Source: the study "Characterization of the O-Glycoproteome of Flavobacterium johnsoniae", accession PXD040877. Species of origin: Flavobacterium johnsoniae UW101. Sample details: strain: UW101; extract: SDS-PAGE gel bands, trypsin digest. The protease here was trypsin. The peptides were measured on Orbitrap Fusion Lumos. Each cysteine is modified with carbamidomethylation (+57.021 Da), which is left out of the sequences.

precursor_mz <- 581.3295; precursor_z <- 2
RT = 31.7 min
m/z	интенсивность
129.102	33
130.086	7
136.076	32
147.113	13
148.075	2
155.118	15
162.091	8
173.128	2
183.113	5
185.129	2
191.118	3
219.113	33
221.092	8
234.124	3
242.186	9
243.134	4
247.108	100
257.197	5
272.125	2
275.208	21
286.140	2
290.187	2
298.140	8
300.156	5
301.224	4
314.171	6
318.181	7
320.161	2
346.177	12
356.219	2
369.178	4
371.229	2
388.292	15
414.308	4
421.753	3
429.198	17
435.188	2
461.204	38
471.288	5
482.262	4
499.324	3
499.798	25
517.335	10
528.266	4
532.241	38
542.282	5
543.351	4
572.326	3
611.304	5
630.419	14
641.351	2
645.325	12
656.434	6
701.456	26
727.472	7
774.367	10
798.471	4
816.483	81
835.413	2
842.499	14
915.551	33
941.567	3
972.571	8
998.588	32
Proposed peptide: no reliable match